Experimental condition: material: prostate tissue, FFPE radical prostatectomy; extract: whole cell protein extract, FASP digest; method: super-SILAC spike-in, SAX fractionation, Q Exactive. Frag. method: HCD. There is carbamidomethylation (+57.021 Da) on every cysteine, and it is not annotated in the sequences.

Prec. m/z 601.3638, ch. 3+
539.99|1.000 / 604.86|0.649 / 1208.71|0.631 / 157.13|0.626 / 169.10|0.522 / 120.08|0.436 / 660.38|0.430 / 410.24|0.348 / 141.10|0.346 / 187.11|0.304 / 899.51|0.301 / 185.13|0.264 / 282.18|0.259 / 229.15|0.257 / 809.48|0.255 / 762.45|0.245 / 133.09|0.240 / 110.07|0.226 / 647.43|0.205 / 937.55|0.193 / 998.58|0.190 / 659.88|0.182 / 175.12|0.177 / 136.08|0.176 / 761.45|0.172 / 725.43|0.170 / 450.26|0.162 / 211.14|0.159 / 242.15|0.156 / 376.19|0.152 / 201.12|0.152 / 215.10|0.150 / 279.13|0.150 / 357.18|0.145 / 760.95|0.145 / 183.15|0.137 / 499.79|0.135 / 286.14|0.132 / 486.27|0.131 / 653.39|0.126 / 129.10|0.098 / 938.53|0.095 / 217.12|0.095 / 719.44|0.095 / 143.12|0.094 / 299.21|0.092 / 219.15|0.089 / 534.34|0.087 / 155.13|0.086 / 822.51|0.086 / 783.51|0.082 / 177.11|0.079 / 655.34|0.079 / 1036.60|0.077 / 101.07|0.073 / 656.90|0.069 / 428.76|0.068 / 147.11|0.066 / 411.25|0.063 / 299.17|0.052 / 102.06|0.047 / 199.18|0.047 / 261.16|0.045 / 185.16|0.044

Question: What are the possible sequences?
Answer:
1) AIPALQPIVHDLFVLR | secure, 99%

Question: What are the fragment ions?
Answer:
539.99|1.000 y_14^3 / 604.86|0.649 y_10^2 / 1208.71|0.631 y_10 / 157.13|0.626 a_2 / 169.10|0.522 PA internal / 120.08|0.436 immonium F / 660.38|0.430 y_11-NH3^2 / 410.24|0.348 PALQ internal / 141.10|0.346 PA-CO internal / 187.11|0.304 ? / 899.51|0.301 y_7 / 185.13|0.264 b_2 / 282.18|0.259 b_3 / 229.15|0.257 ? / 809.48|0.255 y_14^2 / 762.45|0.245 y_6 / 133.09|0.240 ? / 110.07|0.226 immonium H / 647.43|0.205 y_5 / 937.55|0.193 ? / 998.58|0.190 y_8 / 659.88|0.182 y_11-H2O^2 / 175.12|0.177 y_1 / 136.08|0.176 ? / 761.45|0.172 y_13^2 iso1 / 725.43|0.170 y_12^2 / 450.26|0.162 y_7^2 / 211.14|0.159 IP internal / 242.15|0.156 LQ internal / 376.19|0.152 DLF internal / 201.12|0.152 ? / 215.10|0.150 ? / 279.13|0.150 ? / 357.18|0.145 ? / 760.95|0.145 y_13^2 / 183.15|0.137 IP-CO internal / 499.79|0.135 y_8^2 / 286.14|0.132 ? / 486.27|0.131 ? / 653.39|0.126 ? / 129.10|0.098 ? / 938.53|0.095 ? / 217.12|0.095 ? / 719.44|0.095 ? / 143.12|0.094 ? / 299.21|0.092 ? / 219.15|0.089 ? / 534.34|0.087 y_4 / 155.13|0.086 ? / 822.51|0.086 ? / 783.51|0.082 ? / 177.11|0.079 ? / 655.34|0.079 ? / 1036.60|0.077 ? / 101.07|0.073 immonium Q / 656.90|0.069 ? / 428.76|0.068 ? / 147.11|0.066 ? / 411.25|0.063 ? / 299.17|0.052 ? / 102.06|0.047 ? / 199.18|0.047 ? / 261.16|0.045 LF internal / 185.16|0.044 ?